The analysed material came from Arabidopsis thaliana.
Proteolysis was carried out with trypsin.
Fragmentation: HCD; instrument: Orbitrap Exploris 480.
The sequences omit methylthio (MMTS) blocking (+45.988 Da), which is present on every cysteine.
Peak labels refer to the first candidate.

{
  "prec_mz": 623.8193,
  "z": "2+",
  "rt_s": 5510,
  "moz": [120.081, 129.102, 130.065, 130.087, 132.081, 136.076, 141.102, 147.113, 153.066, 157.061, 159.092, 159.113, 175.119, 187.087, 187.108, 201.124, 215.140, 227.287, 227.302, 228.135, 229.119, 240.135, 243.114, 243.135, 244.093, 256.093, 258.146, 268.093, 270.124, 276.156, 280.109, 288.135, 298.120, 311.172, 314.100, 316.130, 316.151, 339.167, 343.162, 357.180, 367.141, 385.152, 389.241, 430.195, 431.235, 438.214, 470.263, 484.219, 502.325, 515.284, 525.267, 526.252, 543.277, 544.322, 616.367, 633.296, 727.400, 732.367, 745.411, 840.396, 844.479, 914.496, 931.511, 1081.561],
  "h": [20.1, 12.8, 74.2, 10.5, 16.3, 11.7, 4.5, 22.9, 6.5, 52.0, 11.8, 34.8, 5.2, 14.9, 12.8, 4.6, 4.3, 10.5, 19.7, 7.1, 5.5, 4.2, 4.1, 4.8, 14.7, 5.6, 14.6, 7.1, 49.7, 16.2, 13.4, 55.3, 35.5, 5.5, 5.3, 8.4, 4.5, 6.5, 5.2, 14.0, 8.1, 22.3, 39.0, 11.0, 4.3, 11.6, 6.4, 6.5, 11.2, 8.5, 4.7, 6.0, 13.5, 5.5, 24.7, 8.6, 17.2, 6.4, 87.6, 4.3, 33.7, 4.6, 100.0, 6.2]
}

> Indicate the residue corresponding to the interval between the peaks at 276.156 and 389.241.
The match is leucine or isoleucine (L/I): gap 113.085, residue mass 113.084.

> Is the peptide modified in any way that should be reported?
No, nothing to report.

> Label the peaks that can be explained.
y8: 931.511
y6: 745.411
a2: 288.135
y3: 389.241
b2-H2O: 298.120
int SV-CO: 159.113
y7: 844.479
y5: 616.367
y1: 147.113
b3-H2O: 385.152
y6-H2O: 727.400
y2: 276.156
int EN: 244.093
y2-H2O: 258.146
int ENI: 357.180
int SV: 187.108
y1-H2O: 129.102
W immonium: 159.092
y4: 502.325
int SVEN: 430.195
y1-NH3: 130.087
b2: 316.130
int NI: 228.135
b4-H2O: 484.219
int ENI-H2O: 339.167
int ENIL: 470.263
int VE: 229.119
int VEN: 343.162
int LE: 243.135
int VE-CO: 201.124
int SVE: 316.151
int LE-CO: 215.140
b7-H2O: 840.396

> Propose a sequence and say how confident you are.
- EWSVENILEK | 0.99